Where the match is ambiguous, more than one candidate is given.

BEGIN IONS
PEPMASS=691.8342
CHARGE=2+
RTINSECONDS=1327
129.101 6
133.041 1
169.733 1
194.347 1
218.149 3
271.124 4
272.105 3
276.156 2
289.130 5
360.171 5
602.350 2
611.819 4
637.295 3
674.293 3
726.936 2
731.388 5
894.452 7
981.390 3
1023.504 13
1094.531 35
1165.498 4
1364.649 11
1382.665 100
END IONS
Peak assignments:
mz,ion
1094.531,y10
1023.504,y9
894.452,y8
129.101,y1-H2O
360.171,b3
289.130,b2
731.388,y7
611.819,y11²⁺
271.124,b2-H2O
1165.498,b10
272.105,b2-NH3
218.149,y2
981.390,b8
602.350,y6
133.041,a1
Top candidate: C(cam)KAEYEAELAAK (prob. 99%)
Modifications: carbamidomethylation on C1; Chemical formula: C59H95N15O21S; Calculated mass: 1381.6548 Da; Precursor mass error: -0.7 ppm; Bonds covered: 8 of 11; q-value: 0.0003; Protein match: threonine--tRNA ligase (ThrRS, Q8MRL7); Position in protein: 93-104

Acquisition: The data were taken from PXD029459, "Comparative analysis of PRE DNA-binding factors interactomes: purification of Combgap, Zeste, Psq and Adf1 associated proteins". The analysed material came from Drosophila melanogaster. Experimental condition: strain: S2 cells; material: nuclear extract; extract: immunoprecipitation eluate. enzyme=trypsin. The instrument in this experiment was Orbitrap Fusion Lumos.